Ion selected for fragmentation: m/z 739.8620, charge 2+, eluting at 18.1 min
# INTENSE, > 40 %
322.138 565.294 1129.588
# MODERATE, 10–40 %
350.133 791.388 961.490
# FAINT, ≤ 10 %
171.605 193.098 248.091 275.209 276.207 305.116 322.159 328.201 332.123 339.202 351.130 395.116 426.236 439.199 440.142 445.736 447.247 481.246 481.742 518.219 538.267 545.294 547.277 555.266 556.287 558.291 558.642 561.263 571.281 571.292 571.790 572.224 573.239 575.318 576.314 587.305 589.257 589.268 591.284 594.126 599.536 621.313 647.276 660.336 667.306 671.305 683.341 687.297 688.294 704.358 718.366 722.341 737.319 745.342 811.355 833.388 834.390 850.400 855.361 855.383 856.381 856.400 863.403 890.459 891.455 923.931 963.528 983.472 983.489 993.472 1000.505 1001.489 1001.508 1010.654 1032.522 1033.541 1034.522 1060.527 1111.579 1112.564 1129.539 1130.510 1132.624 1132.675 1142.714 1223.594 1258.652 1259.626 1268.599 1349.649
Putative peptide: (cam)-YEPAAVSEQGDKK
Confidence: 60%
Alternatives: YE(cam)PAAVSEQGDKK 20%; other 20%
Same sequence; the site is what is uncertain.
Observed mass: 1477.709 Da
Fragment assignments, taking the likeliest candidate: a1 (193.098), y2 (275.209), a2 (322.138), b2-H2O (332.123), int. PAAV (339.202), b2 (350.133), int. PAAVS (426.236), y8²⁺ (445.736), y9²⁺ (481.246), b4 (518.219), y11-H2O²⁺ (556.287), y5-NH3 (558.291), a5 (561.263), y11²⁺ (565.294), y5 (575.318), b5 (589.257), y12-NH3²⁺ (621.313), y6 (704.358), y7 (791.388), y8 (890.459), y9 (961.490), y10 (1032.522), y11-H2O (1111.579), y11-NH3 (1112.564), y11 (1129.588), y12 (1258.652)

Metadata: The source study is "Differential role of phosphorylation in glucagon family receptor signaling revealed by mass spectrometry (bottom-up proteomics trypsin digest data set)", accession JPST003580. Sample source (organism): Homo sapiens. Experimental condition: strain: FreeStyle 293-F; material: cells; treatment: glucagon (1-29); dose: 1 µM; time: 10 min. Protease: trypsin.